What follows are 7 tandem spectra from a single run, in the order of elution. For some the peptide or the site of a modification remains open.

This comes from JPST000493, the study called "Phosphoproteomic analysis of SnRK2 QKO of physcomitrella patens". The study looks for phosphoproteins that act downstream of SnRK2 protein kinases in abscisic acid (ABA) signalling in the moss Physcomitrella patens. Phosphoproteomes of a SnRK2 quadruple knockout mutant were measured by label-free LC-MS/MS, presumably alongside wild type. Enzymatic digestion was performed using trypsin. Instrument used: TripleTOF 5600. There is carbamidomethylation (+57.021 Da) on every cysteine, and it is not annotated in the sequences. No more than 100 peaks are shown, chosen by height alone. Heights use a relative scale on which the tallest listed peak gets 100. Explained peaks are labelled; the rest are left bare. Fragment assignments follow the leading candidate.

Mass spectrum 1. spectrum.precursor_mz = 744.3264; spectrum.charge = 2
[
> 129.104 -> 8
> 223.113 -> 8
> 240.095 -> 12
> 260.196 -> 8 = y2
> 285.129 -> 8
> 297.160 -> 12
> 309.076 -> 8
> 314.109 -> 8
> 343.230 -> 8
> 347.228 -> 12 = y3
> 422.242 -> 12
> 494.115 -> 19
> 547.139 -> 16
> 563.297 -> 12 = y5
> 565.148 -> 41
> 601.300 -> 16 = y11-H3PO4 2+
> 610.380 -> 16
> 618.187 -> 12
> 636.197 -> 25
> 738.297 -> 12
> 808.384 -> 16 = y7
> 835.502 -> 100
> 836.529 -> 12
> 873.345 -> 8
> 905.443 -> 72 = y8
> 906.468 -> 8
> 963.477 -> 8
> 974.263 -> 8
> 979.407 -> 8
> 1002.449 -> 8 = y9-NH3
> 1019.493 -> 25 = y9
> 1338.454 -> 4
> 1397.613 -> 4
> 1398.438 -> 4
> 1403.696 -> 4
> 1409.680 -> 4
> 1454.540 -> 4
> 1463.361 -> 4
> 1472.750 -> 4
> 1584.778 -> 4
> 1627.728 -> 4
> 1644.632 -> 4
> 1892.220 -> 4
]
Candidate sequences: {"TSS(ph)LNPNMESSLK": 0.55, "TS(ph)SLNPNMESSLK": 0.20, "T(ph)SSLNPNMESSLK": 0.20}
Same sequence; the site is what is uncertain.

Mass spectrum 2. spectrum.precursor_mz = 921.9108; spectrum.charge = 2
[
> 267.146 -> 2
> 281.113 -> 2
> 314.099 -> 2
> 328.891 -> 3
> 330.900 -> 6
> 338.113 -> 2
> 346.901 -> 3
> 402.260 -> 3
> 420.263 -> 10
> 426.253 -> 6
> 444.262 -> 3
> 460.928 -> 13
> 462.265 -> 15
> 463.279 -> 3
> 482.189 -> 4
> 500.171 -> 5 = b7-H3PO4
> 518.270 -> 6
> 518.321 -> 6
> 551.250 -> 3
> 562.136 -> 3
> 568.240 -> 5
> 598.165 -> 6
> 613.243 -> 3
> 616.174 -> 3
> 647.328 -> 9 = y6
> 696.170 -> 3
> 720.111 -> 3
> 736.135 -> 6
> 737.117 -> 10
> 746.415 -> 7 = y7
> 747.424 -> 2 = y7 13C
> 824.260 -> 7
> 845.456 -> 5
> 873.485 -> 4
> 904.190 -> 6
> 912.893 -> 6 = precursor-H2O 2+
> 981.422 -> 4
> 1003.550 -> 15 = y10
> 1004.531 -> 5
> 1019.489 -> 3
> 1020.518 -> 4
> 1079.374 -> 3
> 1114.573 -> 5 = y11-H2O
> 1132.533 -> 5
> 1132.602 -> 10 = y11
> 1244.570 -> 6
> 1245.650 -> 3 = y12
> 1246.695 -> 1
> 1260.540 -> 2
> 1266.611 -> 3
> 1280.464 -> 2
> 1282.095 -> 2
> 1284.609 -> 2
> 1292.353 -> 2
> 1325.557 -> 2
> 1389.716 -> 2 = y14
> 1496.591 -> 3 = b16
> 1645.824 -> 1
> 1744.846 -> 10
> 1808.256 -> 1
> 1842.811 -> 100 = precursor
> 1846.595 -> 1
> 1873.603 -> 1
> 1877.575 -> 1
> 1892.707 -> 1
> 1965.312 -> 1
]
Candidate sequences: {"DGGGS(ph)GSIEGTVVEGNSIK": 0.70, "DGGGSGS(ph)IEGTVVEGNSIK": 0.15}
Same sequence; the site is what is uncertain.

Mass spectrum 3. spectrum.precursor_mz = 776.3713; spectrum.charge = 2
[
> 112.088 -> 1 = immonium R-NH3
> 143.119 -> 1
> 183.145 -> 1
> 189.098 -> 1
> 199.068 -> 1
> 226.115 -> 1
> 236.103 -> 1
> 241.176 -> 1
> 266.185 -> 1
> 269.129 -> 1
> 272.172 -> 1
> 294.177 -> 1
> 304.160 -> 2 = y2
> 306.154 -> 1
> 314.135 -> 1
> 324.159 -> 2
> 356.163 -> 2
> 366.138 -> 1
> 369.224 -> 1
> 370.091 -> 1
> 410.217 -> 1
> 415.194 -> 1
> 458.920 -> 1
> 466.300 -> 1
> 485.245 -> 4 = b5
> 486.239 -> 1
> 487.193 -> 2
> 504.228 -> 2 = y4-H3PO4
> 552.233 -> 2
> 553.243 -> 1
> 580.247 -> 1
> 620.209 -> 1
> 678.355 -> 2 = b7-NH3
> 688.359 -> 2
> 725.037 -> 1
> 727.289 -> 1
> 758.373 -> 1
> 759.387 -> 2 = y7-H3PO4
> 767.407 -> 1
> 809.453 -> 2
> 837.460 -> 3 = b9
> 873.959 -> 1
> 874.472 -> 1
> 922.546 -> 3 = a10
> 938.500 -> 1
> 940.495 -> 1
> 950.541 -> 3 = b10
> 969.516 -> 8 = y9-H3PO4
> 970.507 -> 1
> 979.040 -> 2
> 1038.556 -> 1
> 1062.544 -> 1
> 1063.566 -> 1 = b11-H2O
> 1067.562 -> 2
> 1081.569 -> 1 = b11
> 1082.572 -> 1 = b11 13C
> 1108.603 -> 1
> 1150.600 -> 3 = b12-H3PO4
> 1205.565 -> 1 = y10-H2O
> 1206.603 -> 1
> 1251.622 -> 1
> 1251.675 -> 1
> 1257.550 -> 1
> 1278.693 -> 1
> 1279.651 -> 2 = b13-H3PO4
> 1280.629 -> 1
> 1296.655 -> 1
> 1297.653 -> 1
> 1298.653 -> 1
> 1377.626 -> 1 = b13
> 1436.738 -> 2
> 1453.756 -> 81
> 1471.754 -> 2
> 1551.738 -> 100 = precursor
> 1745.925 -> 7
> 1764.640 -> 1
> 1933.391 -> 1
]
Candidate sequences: {"SGPSRPLAAIMS(ph)ER": 0.90}
Calculated monoisotopic mass: 1550.7276 Da | Explained intensity: 49% | Stretches of unproven order: S1-R5, P6-A9

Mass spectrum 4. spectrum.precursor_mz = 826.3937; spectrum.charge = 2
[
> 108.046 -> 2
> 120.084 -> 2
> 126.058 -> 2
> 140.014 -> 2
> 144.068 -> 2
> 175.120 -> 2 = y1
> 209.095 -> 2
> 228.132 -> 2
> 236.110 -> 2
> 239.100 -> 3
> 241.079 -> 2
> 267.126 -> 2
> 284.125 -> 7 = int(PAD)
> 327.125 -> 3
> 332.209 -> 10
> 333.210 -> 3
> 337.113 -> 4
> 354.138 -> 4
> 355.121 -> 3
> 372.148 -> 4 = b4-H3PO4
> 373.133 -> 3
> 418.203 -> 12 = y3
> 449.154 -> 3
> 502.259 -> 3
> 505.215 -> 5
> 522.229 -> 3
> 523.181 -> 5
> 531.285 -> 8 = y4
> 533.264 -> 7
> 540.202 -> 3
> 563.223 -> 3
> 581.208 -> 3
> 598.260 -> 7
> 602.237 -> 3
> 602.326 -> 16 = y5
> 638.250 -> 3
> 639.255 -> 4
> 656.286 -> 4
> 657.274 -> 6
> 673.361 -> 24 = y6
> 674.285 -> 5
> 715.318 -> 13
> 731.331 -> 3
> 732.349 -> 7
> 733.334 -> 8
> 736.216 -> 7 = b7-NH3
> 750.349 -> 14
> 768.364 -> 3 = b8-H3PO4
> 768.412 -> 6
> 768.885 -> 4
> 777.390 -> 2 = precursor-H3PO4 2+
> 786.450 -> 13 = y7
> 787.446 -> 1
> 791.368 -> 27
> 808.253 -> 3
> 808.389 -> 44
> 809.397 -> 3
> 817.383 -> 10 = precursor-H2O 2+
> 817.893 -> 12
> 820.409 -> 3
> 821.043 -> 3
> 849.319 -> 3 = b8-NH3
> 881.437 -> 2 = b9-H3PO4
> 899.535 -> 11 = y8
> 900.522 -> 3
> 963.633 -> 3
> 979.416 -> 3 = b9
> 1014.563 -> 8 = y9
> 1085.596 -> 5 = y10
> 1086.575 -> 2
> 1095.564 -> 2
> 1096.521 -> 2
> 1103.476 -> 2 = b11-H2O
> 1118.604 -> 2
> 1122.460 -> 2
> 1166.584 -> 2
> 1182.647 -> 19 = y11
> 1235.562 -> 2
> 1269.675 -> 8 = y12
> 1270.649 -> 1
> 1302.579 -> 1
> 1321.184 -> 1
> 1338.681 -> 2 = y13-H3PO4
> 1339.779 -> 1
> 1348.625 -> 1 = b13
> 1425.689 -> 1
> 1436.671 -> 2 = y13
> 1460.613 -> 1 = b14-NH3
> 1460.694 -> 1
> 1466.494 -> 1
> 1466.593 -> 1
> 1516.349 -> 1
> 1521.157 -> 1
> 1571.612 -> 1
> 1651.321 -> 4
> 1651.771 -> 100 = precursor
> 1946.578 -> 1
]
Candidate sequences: {"QSS(ph)SPADLLAAINER": 0.65, "QSSS(ph)PADLLAAINER": 0.15, "QS(ph)SSPADLLAAINER": 0.10}
Same sequence; the site is what is uncertain.

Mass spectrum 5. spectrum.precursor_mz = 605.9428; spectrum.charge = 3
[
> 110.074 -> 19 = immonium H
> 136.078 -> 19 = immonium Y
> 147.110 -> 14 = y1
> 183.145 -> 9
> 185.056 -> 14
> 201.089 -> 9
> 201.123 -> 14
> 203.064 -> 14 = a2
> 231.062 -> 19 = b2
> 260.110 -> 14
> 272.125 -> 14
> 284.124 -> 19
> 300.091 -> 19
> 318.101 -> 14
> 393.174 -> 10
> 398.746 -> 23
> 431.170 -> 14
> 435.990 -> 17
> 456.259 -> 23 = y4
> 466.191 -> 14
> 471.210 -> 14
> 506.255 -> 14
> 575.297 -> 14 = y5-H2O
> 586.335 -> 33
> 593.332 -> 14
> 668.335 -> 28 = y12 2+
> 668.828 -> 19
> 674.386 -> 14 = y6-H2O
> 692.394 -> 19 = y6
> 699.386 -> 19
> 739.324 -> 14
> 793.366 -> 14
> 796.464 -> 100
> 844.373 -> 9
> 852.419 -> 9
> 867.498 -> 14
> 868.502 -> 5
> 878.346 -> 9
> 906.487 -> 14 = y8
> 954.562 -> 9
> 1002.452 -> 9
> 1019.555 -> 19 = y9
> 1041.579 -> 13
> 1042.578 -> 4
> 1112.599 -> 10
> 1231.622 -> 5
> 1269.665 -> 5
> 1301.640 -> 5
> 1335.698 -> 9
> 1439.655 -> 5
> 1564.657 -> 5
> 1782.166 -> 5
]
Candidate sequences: {"DDSYNSDLDVVHATHK": 0.90}
Calculated monoisotopic mass: 1814.8071 Da | Explained intensity: 27% | Stretches of unproven order: S3-Y4, N5-D7, D9-V10, V11-H12, A13-H15

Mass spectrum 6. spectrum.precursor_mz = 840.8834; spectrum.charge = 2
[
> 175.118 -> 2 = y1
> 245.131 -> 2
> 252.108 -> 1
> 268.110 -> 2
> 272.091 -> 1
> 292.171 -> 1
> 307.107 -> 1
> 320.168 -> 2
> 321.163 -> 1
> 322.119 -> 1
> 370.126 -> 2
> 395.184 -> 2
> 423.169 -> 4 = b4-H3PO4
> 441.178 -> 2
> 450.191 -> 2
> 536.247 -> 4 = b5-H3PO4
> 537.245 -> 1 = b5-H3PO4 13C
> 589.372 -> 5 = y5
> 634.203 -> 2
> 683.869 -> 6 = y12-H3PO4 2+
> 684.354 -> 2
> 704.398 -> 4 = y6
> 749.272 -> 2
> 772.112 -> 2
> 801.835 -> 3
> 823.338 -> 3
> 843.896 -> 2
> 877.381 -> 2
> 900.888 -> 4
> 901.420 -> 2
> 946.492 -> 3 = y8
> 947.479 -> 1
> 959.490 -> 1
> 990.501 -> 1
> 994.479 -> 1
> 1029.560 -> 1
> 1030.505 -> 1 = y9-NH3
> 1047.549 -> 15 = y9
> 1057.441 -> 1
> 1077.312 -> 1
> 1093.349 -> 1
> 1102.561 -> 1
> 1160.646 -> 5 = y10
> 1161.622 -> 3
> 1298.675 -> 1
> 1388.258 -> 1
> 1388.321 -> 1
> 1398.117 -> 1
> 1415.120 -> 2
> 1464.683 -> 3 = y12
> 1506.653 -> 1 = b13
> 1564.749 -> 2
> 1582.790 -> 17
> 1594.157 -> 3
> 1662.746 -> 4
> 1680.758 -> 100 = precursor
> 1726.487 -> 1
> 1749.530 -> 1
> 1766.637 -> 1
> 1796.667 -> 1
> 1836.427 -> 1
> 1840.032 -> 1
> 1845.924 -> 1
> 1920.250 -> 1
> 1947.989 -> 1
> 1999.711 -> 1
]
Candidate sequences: {"TDS(ph)HITNQDSTLLR": 0.90, "T(ph)DSHITNQDSTLLR": 0.05}
Same sequence; the site is what is uncertain.
Calculated monoisotopic mass: 1679.7516 Da | Explained intensity: 62% | Stretches of unproven order: T1-D2, S3-H4, N7-Q8, S10-L13

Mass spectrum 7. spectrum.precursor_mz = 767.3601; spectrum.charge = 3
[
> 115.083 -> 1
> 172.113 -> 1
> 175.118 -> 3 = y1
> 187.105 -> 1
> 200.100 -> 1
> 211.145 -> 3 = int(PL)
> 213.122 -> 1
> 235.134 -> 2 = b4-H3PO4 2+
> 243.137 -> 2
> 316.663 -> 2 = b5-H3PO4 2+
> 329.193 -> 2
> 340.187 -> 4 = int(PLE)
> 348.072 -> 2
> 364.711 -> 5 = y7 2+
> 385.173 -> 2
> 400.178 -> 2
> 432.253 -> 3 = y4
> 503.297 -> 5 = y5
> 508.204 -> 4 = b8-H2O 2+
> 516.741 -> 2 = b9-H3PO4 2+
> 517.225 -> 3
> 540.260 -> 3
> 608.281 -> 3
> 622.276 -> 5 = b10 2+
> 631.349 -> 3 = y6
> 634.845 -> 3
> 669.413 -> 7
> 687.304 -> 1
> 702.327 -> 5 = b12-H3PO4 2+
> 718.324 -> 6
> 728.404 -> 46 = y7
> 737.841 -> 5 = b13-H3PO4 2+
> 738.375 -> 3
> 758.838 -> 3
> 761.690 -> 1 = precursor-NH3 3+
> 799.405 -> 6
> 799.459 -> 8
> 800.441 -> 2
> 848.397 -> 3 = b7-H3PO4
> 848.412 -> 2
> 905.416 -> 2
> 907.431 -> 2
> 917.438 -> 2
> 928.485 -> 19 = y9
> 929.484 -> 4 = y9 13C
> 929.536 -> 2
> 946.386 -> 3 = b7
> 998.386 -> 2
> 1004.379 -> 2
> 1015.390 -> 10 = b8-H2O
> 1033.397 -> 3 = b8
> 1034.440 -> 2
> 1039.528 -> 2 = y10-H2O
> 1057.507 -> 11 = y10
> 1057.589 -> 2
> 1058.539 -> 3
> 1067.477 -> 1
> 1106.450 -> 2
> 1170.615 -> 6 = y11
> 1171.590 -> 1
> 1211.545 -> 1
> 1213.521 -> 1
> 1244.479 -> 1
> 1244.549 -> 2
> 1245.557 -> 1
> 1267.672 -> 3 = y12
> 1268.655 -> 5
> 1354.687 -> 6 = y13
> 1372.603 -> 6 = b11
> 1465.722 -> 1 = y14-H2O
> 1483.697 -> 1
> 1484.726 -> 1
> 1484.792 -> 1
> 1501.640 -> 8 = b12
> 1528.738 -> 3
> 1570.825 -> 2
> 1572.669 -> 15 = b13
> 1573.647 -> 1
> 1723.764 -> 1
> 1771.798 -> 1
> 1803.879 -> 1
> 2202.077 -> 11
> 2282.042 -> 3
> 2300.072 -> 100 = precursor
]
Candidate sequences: {"RRSS(ph)YSESPLEEAPQASVAR": 0.50, "RRS(ph)SYSESPLEEAPQASVAR": 0.40}
Same sequence; the site is what is uncertain.